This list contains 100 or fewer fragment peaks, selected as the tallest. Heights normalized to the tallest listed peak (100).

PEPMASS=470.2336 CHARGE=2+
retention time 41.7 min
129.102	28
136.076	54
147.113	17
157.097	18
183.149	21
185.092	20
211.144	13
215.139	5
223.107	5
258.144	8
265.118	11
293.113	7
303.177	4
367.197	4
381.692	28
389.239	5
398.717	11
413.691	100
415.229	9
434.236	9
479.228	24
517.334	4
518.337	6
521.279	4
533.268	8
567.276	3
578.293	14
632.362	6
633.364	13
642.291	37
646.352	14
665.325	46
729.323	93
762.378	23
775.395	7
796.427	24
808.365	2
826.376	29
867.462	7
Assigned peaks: 147.113 y1 +K, 479.228 y4 +GM(+15.99)Q, 642.291 y5 +Y, 729.323 y6 +S, 826.376 y7 +P, 413.691 y7²⁺, 211.144 b2 +LP, 129.102 y1-H2O, 258.144 y2-NH3, 415.229 y4-CH4SO, 578.293 y5-CH4SO, 665.325 y6-CH4SO, 762.378 y7-CH4SO, 808.365 y7-H2O, 381.692 y7-CH4SO²⁺, 183.149 a2, 157.097 int. PS-CO, 185.092 int. PS, 136.076 imm. Y
Sequences that fit:
* LPSYGM(+15.99)QK, probability 99%
PTMs: oxidation on M6; Molecular formula: C41H66N10O13S; Calculated monoisotopic mass: 938.4532 Da; Mass error: -0.5 ppm; Intensity explained: 79%; Cleavages seen: 5 of 7; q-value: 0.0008; Order not shown by the fragments: G5-Q7

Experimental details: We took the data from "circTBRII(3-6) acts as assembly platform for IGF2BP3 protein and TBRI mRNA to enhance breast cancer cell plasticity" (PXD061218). The origin of the sample is Homo sapiens. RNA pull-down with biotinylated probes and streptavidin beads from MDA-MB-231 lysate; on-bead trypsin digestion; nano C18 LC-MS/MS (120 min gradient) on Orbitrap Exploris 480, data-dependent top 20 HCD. Digestion was done with trypsin. MS instrument: Orbitrap Exploris 480 | fragmentation: HCD.